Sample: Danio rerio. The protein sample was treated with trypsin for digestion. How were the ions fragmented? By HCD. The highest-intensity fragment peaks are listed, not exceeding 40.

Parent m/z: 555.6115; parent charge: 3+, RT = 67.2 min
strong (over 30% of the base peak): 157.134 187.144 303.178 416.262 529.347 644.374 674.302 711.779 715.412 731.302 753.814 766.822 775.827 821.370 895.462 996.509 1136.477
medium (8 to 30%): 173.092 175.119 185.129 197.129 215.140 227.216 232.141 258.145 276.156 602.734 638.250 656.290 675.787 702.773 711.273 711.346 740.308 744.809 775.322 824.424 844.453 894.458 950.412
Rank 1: KAEEESFEADLIAGR 99%
Monoisotopic mass: 1663.8053 Da
Mass error: +4.4 ppm
Backbone bonds with an ion: 9 of 14
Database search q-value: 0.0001
Protein match: U3 small nucleolar RNA-interacting protein 2 (rrp9, A0A2R8RL46)
Species: Danio rerio
Neutral mass: 1663.813 Da
Stretches of unproven order: K1-S6
Fragment matches:
| m/z | ion |
|---|---|
| 175.119 | y1+ |
| 232.141 | y2+ |
| 303.178 | y3+ |
| 416.262 | y4+ |
| 529.347 | y5+ |
| 644.374 | y6+ |
| 656.290 | b6-H2O+ |
| 674.302 | b6+ |
| 715.412 | y7+ |
| 821.370 | b7+ |
| 844.453 | y8+ |
| 950.412 | b8+ |
| 1136.477 | b10+ |